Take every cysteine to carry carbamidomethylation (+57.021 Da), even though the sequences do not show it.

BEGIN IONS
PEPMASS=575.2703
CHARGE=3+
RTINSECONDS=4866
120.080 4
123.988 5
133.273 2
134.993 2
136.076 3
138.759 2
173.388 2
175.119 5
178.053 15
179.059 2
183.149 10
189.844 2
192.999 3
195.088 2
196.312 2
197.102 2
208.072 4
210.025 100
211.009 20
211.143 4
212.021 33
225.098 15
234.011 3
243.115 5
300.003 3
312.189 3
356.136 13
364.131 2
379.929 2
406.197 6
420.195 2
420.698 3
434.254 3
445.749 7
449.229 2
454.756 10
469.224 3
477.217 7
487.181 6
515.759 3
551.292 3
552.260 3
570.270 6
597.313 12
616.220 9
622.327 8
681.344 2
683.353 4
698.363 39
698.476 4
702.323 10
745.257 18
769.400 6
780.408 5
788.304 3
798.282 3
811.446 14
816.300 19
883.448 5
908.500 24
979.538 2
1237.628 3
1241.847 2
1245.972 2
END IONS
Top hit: SHMMEEAPLTYMRK
Estimated confidence: very strong, 99%
Modifications: none
Elemental formula: C73H118N20O22S3
Monoisotopic mass: 1722.7892 Da
Precursor error: -0.1 ppm
Bonds covered: 10 of 13
Residues whose order the peaks leave open: S1-H2, M12-K14
Ion assignments:
- immonium Y, 136.076
- a_2, 197.102
- b_2, 225.098
- internal PLT, 312.189
- b_3, 356.136
- b_6-H2O++, 364.131
- y_3, 434.254
- y_7-H2O++, 445.749
- y_7++, 454.756
- b_4, 487.181
- internal TYMR, 552.260
- y_4, 597.313
- b_5, 616.220
- y_5-NH3, 681.344
- y_5, 698.363
- b_6, 745.257
- a_7, 788.304
- b_7-H2O, 798.282
- y_6, 811.446
- b_7, 816.300
- y_7, 908.500
- y_8, 979.538
- y_10, 1237.628

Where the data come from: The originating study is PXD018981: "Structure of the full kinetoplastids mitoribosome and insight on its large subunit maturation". The study's record names Leishmania tarentolae and Trypanosoma cruzi cruzi. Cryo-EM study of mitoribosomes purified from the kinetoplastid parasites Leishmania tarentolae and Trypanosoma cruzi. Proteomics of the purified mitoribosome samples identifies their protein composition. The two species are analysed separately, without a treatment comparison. The peptides result from digestion with trypsin. MS instrument: Q Exactive.